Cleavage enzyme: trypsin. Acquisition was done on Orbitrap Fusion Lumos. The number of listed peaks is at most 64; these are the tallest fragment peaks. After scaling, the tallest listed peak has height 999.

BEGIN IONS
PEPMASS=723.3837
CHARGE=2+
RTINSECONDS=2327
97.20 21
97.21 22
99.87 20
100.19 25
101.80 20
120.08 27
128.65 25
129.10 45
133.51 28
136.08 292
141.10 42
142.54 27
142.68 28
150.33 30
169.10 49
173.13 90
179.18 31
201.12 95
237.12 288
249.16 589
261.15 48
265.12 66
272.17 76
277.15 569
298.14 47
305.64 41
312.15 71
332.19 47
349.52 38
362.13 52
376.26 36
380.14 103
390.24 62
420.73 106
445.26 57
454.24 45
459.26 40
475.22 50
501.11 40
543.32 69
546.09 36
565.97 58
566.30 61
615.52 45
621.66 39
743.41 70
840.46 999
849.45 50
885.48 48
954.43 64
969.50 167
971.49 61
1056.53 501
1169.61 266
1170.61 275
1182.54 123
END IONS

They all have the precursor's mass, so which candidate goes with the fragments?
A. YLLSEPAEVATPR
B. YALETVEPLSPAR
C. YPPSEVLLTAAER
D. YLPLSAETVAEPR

YLLSEPAEVATPR (A). Ion types: b and y; matched: 10 for A, 1 for B, 0 for C and 3 for D.

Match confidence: 0.99
Ions assigned: y8 = 840.46, a2 = 249.16, b2 = 277.15, y10 = 1056.53, imm. Y = 136.08, y11 isotope = 1170.61, y11 = 1169.61, y9 = 969.50, y8++ = 420.73, int. LS = 201.12, int. LS-CO = 173.13, y2 = 272.17, y7 = 743.41, y5 = 543.32, b3 = 390.24, int. PA = 169.10, int. EPA = 298.14, int. PA-CO = 141.10, b4-H2O = 459.26
Looks chimeric with: TYDLC[Carbamidomethyl]ESFVANK (2+), giving y2 = 261.15, b2 = 265.12, y3 = 332.19, b3 = 380.14, y8 = 954.43, y10 = 1182.54